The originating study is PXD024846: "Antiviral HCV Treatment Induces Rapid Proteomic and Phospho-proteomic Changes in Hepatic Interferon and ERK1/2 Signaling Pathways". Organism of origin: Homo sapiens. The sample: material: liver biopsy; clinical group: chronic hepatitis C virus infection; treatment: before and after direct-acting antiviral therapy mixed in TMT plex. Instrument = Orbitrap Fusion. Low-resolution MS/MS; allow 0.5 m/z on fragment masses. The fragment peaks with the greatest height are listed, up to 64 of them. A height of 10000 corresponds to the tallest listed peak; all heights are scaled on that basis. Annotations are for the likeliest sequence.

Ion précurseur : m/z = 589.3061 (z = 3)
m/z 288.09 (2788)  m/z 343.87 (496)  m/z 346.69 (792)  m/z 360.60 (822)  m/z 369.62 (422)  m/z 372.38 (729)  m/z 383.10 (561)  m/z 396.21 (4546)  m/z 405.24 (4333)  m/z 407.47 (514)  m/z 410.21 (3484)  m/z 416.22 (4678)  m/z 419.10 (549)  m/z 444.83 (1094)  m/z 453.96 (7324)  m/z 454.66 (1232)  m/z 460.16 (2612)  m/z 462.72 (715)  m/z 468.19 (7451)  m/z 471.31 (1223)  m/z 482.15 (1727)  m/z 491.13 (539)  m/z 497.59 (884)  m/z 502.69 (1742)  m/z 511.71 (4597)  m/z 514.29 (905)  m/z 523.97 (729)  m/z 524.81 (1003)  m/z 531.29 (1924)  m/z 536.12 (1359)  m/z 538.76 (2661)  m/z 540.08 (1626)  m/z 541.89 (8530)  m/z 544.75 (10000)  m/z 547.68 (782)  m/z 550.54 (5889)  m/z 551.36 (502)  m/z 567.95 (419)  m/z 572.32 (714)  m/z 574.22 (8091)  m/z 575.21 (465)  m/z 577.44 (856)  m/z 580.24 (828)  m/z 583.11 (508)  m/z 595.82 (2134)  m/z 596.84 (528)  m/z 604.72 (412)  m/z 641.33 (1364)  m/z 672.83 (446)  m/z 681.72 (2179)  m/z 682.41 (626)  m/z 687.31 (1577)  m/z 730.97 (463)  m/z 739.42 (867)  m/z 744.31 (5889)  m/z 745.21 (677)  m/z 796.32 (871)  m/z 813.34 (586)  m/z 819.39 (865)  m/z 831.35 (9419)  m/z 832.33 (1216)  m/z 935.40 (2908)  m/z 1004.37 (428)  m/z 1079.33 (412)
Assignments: 831.35 -> y(8)+, 574.22 -> y(5)+, 468.19 -> b(6)++, 744.31 -> y(7)+, 416.22 -> y(8)++, 511.71 -> b(7)++, 935.40 -> b(6)+, 288.09 -> y(2)+, 460.16 -> y(4)+, 531.29 -> b(8)-H2O++, 502.69 -> b(7)-H2O++, 540.08 -> b(8)++, 687.31 -> y(6)+, 641.33 -> b(4)-H3PO4+, 471.31 -> b(2)+, 832.33 -> y(8)+ iso1, 514.29 -> y(10)++, 796.32 -> b(13)++, 739.42 -> b(4)+, 819.39 -> b(5)-NH3+, 547.68 -> b(9)-H3PO4++, 462.72 -> b(7)-H3PO4++, 572.32 -> b(3)+, 745.21 -> y(7)+ iso1, 682.41 -> b(11)++, 813.34 -> y(8)-H2O+, 491.13 -> b(8)-H3PO4++, 575.21 -> y(5)+ iso1, 730.97 -> b(12)-H2O++, 1079.33 -> b(8)+, 604.72 -> b(10)-H3PO4++
Match: (tmt)-QITS(ph)PVSGINGDIR
Reliability: 0.95
Other possibilities: nothing close
Formula: C69[13C]4H126N20[15N]O27P | Explained intensity: 50% | Protein match: Hepatocyte nuclear factor 4-alpha (HNF4A, P41235) | Residues: 164-177 | Taxon: Homo sapiens | Measured neutral mass: 1764.896 Da